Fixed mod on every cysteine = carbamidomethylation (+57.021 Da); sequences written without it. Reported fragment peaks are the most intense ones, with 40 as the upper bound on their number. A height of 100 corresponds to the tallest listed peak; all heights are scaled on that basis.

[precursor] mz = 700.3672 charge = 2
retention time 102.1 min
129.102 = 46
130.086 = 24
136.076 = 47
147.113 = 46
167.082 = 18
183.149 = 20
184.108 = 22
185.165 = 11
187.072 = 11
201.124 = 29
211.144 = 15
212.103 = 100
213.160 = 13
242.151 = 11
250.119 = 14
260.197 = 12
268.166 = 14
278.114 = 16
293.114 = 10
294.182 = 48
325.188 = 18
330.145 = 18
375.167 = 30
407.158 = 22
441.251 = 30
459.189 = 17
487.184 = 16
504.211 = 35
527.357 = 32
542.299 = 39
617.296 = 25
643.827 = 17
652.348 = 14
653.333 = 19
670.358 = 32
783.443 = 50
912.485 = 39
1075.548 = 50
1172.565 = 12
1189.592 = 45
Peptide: IPNYEIQTFFK - 99%
Mods: none
Calculated monoisotopic mass: 1398.7184 Da
Error: +1.1 ppm
Protein: AAA-ATPase-like domain-containing protein (HMPREF0397_1923, D5RFD8)
Residues: 407-417
Species: Fusobacterium nucleatum
Peak assignments:
- y(1)-H2O, 129.102
- y(1)-NH3, 130.086
- immonium Y, 136.076
- y(1), 147.113
- a(2), 183.149
- internal PN-CO, 184.108
- b(2), 211.144
- internal PN, 212.103
- internal IQ, 242.151
- internal NY-CO, 250.119
- internal NY, 278.114
- internal YE, 293.114
- y(2), 294.182
- b(3), 325.188
- internal PNY, 375.167
- internal NYE, 407.158
- y(3), 441.251
- internal PNYE, 504.211
- y(4), 542.299
- b(5), 617.296
- y(10)²⁺, 643.827
- y(5)-H2O, 652.348
- y(5)-NH3, 653.333
- y(5), 670.358
- y(6), 783.443
- y(7), 912.485
- y(8), 1075.548
- y(9)-NH3, 1172.565
- y(9), 1189.592

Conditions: The sample derives from Fusobacterium nucleatum subsp. nucleatum ATCC 23726. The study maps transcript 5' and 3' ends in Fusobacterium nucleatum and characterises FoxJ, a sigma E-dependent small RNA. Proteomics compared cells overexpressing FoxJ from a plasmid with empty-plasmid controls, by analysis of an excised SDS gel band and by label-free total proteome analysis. Experimental condition: strain: ATCC 23726; material: cells; genome: NZ_CP028109.1. The protein sample was treated with trypsin for digestion. Instrument = Orbitrap Fusion; fragmentation = HCD.